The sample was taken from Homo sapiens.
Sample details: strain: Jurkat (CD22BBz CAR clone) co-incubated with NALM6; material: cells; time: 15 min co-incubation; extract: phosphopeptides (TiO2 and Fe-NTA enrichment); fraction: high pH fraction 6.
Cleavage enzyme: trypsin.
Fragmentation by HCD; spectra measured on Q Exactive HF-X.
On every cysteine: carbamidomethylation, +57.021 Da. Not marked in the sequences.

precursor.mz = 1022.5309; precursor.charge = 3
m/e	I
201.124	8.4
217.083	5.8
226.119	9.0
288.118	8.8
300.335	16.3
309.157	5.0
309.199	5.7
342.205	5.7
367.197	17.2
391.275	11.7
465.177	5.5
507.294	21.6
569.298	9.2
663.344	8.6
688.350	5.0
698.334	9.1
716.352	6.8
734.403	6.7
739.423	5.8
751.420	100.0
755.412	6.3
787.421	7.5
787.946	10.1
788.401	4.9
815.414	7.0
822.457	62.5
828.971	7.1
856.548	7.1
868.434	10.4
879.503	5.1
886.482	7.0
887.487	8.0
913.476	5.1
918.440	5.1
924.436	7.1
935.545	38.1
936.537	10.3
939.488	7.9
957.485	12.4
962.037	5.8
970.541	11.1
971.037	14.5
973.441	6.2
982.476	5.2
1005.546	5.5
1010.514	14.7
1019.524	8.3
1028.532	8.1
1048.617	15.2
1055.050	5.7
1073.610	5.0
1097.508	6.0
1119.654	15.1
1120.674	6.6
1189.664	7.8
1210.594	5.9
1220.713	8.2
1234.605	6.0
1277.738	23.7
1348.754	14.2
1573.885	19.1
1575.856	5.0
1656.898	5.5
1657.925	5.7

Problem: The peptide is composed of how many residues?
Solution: Residue count: 30.

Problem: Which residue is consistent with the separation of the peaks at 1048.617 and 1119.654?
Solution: Gap 71.037: alanine (A), residue mass 71.037.

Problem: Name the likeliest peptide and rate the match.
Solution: TVESGLEVAAAPSVT(+79.97)PQAGTALLAPFPTQR(+6.02)
ID confidence: strong
Alternative assignments: TVESGLEVAAAPS(+79.97)VTPQAGTALLAPFPTQR(+6.02) [very weak]
Too few site-determining ions to place the modification firmly.

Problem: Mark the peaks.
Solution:
* 309.199 = y2+
* 507.294 = y4+
* 751.420 = y6+
* 822.457 = y7+
* 935.545 = y8+
* 1048.617 = y9+
* 1119.654 = y10+
* 1220.713 = y11+
* 1277.738 = y12+
* 1348.754 = y13+
* 1573.885 = y15+
* 1019.524 = y19++
* 1055.050 = y20++
* 201.124 = b2+
* 716.352 = b7+
* 815.414 = b8+
* 957.485 = b10+
* 1028.532 = b11+
* 734.403 = y6-NH3+
* 1656.898 = y16-H3PO4+
* 828.971 = y16-H3PO4++
* 970.541 = y19-H3PO4++
* 569.298 = b6-H2O+
* 698.334 = b7-H2O+
* 868.434 = b9-H2O+
* 939.488 = b10-H2O+
* 1010.514 = b11-H2O+
* 688.350 = a7+
* 787.421 = a8+
* 217.083 = int(ES)
* 226.119 = int(PQ)
* 342.205 = int(LEV)
* 465.177 = int(PSVT(+79.97))
* 971.037 = y19-H3PO4++ 13C

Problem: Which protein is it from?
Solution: Host cell factor 1 (HCFC1, P51610), residues 1386 to 1415.